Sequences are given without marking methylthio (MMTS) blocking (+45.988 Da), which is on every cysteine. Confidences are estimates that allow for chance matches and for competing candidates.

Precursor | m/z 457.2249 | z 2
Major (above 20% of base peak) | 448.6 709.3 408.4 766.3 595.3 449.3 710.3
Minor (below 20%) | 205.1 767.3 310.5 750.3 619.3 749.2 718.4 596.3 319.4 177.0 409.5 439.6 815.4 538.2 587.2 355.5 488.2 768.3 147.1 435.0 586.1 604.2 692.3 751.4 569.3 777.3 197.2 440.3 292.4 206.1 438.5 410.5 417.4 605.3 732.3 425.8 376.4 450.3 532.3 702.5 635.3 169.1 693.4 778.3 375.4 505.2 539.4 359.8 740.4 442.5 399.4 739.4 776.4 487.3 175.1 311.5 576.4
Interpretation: FGNGEVYK (confidence 99%)
Chemical formula: C42H60N10O13; Precursor error: +1.2 ppm; Bond coverage: 6 of 7; Residues whose order the peaks leave open: E5-V6
Assignments: 147.1 is y1, 538.2 is y4, 595.3 is y5, 709.3 is y6, 766.3 is y7, 205.1 is b2, 604.2 is b6, 692.3 is y6-NH3, 488.2 is b5-NH3, 587.2 is b6-NH3, 750.3 is b7-NH3, 177.0 is a2, 749.2 is b7-H2O or y7-NH3, 448.6 is prec-H2O(2+), 539.4 is y4+i, 596.3 is y5+i, 710.3 is y6+i, 751.4 is b7-NH3+i

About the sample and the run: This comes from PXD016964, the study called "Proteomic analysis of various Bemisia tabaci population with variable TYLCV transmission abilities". The sample comes from Bemisia tabaci. Recorded for this sample: material: whole adult insects; medium: cotton seedlings. For digestion, trypsin was used. Analysis was carried out on LTQ Orbitrap Velos. Fragment m/z values are accurate only to about 0.5.